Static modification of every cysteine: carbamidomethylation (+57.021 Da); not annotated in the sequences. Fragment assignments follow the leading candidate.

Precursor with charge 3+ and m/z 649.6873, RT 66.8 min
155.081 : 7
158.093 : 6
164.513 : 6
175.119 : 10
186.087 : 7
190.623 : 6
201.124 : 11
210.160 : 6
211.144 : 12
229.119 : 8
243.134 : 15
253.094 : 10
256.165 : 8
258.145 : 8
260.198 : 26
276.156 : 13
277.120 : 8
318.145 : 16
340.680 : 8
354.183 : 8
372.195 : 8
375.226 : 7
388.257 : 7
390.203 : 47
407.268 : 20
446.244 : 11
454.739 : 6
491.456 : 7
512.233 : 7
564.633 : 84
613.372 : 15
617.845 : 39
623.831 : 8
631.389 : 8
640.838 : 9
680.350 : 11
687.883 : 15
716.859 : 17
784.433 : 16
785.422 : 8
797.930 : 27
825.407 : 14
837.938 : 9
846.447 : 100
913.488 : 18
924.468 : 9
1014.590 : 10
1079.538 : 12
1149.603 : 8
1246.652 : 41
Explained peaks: y2 (260.198), y3 (388.257), y5 (613.372), y7 (784.433), y8 (913.488), y10 (1149.603), y11 (1246.652), y11++ (623.831), y12++ (687.883), y14++ (797.930), y15++ (846.447), y15+++ (564.633), b3 (256.165), y15-NH3++ (837.938), int(PGY) (318.145), int(PGYK) (446.244), int(PGYKPH) (680.350)
Candidates: {"AALPGYKPHVEGNPQQIK": "99%"}
Precursor error: +1.4 ppm
Protein match: Acetolactate synthase (ilvB, O66759)
Position in protein: 182-199
Species: Aquifex aeolicus
Observed mass: 1946.040 Da
Residues the ladder does not order: A1-L3, G5-Y6, H9-V10, G12-N13, P14-Q15, I17-K18

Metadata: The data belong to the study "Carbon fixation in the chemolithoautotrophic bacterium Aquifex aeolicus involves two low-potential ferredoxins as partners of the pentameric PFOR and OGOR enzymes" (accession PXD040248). Organism: Aquifex aeolicus. Proteolytic enzyme: trypsin. Instrument used: Q Exactive. Fragmentation used: HCD.